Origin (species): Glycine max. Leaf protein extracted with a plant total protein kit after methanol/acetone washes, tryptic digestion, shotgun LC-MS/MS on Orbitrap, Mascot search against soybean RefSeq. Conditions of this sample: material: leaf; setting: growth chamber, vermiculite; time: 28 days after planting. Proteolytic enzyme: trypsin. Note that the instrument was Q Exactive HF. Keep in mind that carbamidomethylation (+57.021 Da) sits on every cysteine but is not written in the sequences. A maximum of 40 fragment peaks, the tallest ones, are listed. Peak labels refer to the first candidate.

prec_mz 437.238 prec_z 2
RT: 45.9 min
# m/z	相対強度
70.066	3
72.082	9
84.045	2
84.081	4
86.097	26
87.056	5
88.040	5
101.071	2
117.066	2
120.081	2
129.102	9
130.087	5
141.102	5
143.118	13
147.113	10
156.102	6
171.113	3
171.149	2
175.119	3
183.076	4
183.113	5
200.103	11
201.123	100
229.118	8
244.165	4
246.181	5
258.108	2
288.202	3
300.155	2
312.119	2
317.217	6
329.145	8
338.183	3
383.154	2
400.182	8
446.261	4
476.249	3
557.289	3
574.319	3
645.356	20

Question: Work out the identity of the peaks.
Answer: y1 (147.11) | y2 (246.18) | y3 (317.22) | y4 (446.26) | y5 (574.32) | y6 (645.36) | b2 (229.12) | b3 (300.16) | y1-H2O (129.10) | y1-NH3 (130.09) | y5-NH3 (557.29) | a1 (88.04) | a2 (201.12) | internal AV-CO (143.12) | internal AV (171.11) | internal AQ (200.10) | internal QE (258.11) | internal AQE (329.15) | internal AQEA (400.18) | Imm-V (72.08) | Imm-E-H2O (84.05) | Imm-K-NH3 (84.08) | Imm-L/I (86.10) | Imm-Q (101.07)

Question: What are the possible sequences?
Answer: DIAQEAVK
Estimated probability: 99%

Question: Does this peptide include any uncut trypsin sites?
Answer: No.

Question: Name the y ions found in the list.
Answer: y1, y2, y3, y4, y5 and y6.